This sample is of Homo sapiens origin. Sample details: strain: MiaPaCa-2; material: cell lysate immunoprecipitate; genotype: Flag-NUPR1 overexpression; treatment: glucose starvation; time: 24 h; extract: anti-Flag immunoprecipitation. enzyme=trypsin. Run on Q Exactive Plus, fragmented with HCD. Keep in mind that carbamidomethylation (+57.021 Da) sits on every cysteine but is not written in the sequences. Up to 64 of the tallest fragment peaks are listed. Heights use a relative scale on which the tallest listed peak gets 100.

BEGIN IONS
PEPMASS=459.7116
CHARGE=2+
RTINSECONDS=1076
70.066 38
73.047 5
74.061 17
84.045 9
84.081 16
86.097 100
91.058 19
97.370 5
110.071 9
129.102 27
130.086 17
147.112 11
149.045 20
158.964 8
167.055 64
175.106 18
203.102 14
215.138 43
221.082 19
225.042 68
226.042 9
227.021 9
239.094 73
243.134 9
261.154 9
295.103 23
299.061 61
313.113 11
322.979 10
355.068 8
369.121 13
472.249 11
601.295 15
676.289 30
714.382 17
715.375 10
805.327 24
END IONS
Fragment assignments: 147.112 y1 +K | 261.154 y2 +N | 676.289 y6 | 805.327 y7 +E | 243.134 b2 +IE | 129.102 y1-H2O | 130.086 y1-NH3 | 215.138 a2 | 84.045 imm. E-H2O | 84.081 imm. K-NH3 | 86.097 imm. L/I
Interpretation: IEGDNENK
Estimated probability: 95%
Formula: C36H59N11O17
Theoretical neutral mass: 917.4090 Da
Matched intensity: 34%
Backbone bonds with an ion: 4 of 7
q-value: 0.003
Source protein: RNA-binding protein FXR1 (FXR1, P51114)
Position in protein: 318-325
Order taken from the database: G3-E6